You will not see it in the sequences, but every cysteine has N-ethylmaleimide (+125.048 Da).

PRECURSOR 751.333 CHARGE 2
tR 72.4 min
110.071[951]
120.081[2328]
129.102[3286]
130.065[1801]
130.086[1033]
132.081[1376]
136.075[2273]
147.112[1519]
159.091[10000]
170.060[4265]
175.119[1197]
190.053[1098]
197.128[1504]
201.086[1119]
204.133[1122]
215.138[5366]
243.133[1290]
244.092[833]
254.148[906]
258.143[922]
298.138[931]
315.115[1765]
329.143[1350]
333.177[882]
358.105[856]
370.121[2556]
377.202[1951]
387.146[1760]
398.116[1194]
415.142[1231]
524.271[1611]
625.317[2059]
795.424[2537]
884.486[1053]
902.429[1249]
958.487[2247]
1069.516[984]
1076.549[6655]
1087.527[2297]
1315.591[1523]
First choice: WCEYGLTFTEK (strong)
Mods: only the fixed ones
Calculated monoisotopic mass: 1500.6595 Da
Bonds covered: 8 of 10
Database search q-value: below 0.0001
Protein match: Non-selective voltage-gated ion channel VDAC2 (Vdac2, P81155)
Observed mass: 1500.651 Da
Order taken from the database: G5-L6, T9-E10
Matched peaks: immonium F 120.081, y1-H2O 129.102, y1-NH3 130.086, immonium Y 136.075, y1 147.112, immonium W 159.091, int. LT-H2O 197.128, int. LT 215.138, y2-H2O 258.143, int. CE 358.105, y3 377.202, a2 387.146, b2 415.142, y4 524.271, y5 625.317, y7 795.424, y8 958.487, y9-H2O 1069.516, y9 1087.527, y10 1315.591

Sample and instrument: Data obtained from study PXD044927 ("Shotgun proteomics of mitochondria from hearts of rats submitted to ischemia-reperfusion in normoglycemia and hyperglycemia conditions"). The sample originates from Rattus norvegicus. Study of how hyperglycemia affects heart sensitivity to ischemia-reperfusion. Isolated rat hearts were perfused ex vivo with normoglycemic or hyperglycemic Krebs-Henseleit buffer and submitted to ischemia-reperfusion, and cardiac mitochondria were analysed by label-free shotgun proteomics. Sample conditions: material: cardiac mitochondria; treatment: ex vivo ischemia-reperfusion; medium: hyperglycemic Krebs-Henseleit buffer. Proteins were subjected to digestion with trypsin. Mass spectrometer used: Q Exactive HF.